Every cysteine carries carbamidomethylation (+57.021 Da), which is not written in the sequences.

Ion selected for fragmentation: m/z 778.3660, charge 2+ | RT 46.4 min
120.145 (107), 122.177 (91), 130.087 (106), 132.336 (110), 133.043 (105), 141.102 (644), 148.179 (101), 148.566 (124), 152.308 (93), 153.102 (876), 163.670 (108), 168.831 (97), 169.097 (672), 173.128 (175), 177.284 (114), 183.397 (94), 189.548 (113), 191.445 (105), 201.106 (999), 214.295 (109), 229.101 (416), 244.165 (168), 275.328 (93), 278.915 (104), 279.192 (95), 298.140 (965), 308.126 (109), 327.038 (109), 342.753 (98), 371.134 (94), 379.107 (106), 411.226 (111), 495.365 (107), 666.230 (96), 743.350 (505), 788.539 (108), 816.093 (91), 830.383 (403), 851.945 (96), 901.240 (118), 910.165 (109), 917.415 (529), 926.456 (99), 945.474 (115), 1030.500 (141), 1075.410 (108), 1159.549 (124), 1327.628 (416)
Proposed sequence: PMPAELSSPQCNPK (0.99)
Modifications: only the fixed ones; Mass error: +0.3 ppm; Matched intensity: 47%; Bond coverage: 7 of 13; Peptide ends: one end was not made by the enzyme; Stretches of unproven order: P1-M2, P3-A4, P9-N12, P13-K14
Annotation:
- 244.165: y2+
- 743.350: y6+
- 830.383: y7+
- 917.415: y8+
- 1030.500: y9+
- 1159.549: y10+
- 1327.628: y12+
- 229.101: b2+
- 130.087: y1-NH3+
- 201.106: a2+
- 298.140: int. PAE
- 411.226: int. PAEL
- 133.043: immonium C(cam)

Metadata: Cleaved with trypsin. The mass spectrometer used for acquisition was Q Exactive.